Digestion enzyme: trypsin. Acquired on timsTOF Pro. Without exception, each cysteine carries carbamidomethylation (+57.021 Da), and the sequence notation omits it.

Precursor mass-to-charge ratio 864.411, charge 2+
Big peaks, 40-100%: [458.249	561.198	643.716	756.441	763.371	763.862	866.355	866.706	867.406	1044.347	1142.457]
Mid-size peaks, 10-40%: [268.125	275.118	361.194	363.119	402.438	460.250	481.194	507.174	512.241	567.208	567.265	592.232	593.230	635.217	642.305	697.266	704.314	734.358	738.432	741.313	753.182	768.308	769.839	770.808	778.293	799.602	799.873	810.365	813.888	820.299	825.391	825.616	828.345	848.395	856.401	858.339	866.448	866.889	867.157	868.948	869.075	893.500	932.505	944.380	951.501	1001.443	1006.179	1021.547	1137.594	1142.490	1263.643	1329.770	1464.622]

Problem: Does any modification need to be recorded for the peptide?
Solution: No, there is none to report.

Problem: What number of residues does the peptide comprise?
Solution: A total of 15 residues.

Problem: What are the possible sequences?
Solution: TTTCQDAGHAVKPWR
How sure: confident
Next best: none

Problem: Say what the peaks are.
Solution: 361.194 (y2); 458.249 (y3); 592.232 (b5); 704.314 (y12-17^2); 756.441 (y6); 763.371 (y13^2); 778.293 (b7); 813.888 (y14^2); 893.500 (y7); 1021.547 (y9); 1142.490 (b11)

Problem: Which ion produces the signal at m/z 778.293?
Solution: Assignment for m/z 778.293: b7, i.e. the first 7 residues (TTTCQDA), charge 1+.

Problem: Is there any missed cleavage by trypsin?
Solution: No missed sites.

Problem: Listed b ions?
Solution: b5, b7 and b11.